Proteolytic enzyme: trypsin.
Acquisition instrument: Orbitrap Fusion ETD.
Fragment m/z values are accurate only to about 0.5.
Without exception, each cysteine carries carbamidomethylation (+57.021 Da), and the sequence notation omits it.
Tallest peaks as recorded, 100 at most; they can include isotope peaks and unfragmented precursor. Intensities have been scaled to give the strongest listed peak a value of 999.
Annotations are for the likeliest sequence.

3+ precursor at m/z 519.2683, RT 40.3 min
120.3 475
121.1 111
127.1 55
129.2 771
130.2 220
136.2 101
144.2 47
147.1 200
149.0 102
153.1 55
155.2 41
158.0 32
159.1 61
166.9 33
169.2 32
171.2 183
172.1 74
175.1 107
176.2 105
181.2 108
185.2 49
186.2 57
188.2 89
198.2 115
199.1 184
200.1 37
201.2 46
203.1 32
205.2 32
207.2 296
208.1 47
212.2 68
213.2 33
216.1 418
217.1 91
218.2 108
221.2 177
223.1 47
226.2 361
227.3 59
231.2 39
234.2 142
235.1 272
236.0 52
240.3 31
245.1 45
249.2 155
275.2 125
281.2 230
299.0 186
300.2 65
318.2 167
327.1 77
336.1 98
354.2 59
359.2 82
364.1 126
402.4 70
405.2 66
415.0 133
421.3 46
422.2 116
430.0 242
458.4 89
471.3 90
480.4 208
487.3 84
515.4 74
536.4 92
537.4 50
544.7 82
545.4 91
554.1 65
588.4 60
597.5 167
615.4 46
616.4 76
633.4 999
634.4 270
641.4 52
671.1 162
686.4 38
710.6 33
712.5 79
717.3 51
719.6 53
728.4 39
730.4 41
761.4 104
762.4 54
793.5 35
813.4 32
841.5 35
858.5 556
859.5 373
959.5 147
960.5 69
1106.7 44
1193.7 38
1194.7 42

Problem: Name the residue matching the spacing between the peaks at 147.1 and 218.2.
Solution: The difference is 71.1, which corresponds to alanine (A), residue mass 71.0.

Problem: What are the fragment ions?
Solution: 147.1 y1 +K, 218.2 y2 +A, 275.2 y3 +G, 422.2 y4 +F, 536.4 y5 +N, 633.4 y6 +P, 761.4 y7 +K, 858.5 y8 +P, 430.0 y8^2+, 959.5 y9 +T, 480.4 y9^2+, 1106.7 y10 +F, 1193.7 y11 +S, 597.5 y11^2+, 671.1 y12^2+ +F, 216.1 b2 +TN, 641.4 b11^2+, 129.2 y1-18, 201.2 y2-17, 405.2 y4-17, 471.3 y9-18^2+, 198.2 b2-18, 199.1 b2-17, 188.2 a2, 120.3 Imm-F, 634.4 y6 isotope, 762.4 y7 isotope, 859.5 y8 isotope, 960.5 y9 isotope

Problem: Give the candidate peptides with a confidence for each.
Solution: TNFSFTPKPNFGAK [almost certain]

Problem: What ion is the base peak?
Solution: m/z 633.4 is y6: the last 6 residues (PNFGAK), charge 1+.